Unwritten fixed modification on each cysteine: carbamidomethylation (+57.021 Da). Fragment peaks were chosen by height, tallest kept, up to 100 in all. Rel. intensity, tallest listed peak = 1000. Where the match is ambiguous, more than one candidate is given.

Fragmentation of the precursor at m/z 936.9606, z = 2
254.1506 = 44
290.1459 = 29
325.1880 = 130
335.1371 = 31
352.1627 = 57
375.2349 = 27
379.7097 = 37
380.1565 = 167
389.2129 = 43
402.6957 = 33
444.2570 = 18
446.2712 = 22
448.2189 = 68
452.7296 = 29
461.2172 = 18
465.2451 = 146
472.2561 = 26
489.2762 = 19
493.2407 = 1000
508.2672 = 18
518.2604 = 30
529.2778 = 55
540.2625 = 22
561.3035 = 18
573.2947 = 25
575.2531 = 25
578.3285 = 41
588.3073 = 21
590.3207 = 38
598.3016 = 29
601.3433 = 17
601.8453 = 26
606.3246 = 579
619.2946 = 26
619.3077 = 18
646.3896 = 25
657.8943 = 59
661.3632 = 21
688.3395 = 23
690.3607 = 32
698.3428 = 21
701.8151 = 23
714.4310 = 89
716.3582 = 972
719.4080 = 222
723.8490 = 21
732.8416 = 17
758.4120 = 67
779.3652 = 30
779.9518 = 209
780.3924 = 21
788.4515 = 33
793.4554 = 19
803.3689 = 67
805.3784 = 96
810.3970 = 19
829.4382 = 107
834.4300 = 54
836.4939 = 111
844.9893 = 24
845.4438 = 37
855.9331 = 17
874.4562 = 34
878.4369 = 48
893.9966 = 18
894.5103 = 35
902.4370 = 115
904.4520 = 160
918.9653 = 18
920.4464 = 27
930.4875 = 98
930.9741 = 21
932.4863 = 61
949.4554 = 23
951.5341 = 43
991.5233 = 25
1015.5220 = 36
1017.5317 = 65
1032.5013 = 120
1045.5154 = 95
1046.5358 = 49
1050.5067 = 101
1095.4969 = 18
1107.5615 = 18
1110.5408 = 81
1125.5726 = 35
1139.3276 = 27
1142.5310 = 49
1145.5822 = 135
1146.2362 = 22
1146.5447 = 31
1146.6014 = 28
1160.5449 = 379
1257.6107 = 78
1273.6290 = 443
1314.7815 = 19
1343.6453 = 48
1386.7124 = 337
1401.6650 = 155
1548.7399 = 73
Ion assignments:
375.2349  y3 +SLR
446.2712  y4 +A
646.3896  y6 +SL
793.4554  y7 +F
1110.5408  y10 +DDS
1257.6107  y11 +F
1401.6650  y13 +GS
1548.7399  y14 +F
810.3970  y15^2+ +A
254.1506  b3 +(+26)-AGV
325.1880  b4 +A
472.2561  b5 +F
529.2778  b6 +G
598.3016  b7-H2O
Potential peptides:
1. (+26)-AGVAFGSFDDSFSLASLR (possible)

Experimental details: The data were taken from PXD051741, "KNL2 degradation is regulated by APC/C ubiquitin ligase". Taxon: Arabidopsis thaliana. Recorded for this sample: extract: IgG bead affinity purification, in-gel tryptic digest. Digestion: trypsin. Acquisition was done on maXis.